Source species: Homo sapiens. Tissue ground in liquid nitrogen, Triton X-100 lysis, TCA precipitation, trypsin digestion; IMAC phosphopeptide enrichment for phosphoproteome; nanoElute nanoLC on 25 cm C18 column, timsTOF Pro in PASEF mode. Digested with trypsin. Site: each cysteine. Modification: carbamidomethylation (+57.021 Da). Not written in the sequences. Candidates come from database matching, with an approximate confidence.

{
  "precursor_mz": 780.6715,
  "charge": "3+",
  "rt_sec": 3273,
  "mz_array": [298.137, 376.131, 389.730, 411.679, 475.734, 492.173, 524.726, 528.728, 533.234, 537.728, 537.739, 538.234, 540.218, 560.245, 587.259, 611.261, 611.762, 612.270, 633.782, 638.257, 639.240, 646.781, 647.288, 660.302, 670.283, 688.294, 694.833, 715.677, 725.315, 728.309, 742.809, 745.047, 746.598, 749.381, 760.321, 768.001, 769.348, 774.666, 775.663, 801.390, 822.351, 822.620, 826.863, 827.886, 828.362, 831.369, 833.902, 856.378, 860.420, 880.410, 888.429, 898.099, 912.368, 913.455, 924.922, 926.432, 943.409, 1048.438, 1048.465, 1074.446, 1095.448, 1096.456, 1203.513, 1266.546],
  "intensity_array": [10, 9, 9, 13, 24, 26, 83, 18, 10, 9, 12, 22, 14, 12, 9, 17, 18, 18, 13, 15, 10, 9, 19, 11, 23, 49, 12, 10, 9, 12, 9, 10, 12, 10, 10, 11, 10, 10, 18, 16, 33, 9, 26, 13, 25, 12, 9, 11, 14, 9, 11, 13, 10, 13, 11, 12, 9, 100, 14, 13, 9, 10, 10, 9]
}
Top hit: SAMDSPVPASMFAPEPSS[+79.9663]PGAAR - 85%; else SAMDSPVPASMFAPEPS[+79.9663]SPGAAR - 5%
Too few site-determining ions to place the modification firmly.
Mods: phosphorylation on S18 | Protein's organism: Homo sapiens | Measured neutral mass: 2338.993 Da
Fragment ions, taking the likeliest candidate: 1048.44 y10+, 524.73 y10++, 688.29 b7+, 822.35 y8+, 492.17 b5+, 826.86 y16++, 475.73 y10-H3PO4++, 670.28 b7-H2O+, 638.26 y6+, 1074.45 b11+, 411.68 y8++, 633.78 y12++, 560.25 y11++, 660.30 a7+, 924.92 y18++, 856.38 b9+, 1203.51 b12-H2O+, 298.14 APE internal, 774.67 precursor-H2O+++, 1266.55 y12+, 943.41 b10+, 742.81 y14++